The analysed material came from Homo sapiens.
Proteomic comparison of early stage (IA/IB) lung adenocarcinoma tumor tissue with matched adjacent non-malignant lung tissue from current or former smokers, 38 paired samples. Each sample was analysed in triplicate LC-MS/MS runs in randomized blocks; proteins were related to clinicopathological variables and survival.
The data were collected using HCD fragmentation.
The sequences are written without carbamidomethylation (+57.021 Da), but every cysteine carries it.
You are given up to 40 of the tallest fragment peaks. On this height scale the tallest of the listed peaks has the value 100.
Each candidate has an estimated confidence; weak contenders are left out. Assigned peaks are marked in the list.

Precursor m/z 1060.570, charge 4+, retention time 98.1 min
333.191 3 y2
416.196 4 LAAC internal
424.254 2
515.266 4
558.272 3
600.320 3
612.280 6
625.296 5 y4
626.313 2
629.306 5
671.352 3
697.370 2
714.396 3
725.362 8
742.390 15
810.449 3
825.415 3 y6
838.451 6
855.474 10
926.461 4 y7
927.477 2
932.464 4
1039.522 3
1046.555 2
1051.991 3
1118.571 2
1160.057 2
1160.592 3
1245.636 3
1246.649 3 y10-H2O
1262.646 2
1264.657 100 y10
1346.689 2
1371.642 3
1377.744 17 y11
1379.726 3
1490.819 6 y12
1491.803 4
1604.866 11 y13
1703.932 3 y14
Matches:
1) [+42.0106]-CPNEKVAKEIARAVVEKRLAACVNLIPQITSIYEWK [0.90]
PTMs: acetylation on the N-terminus
Theoretical neutral mass: 4238.2708 Da
Cleavages seen: 9 of 35
Source protein: Protein CutA (CUTA, O60888)
Protein's organism: Homo sapiens
Measured neutral mass: 4238.251 Da
Residues the ladder does not order: C1-C22, P27-I29, S31-I32, Y33-E34, W35-K36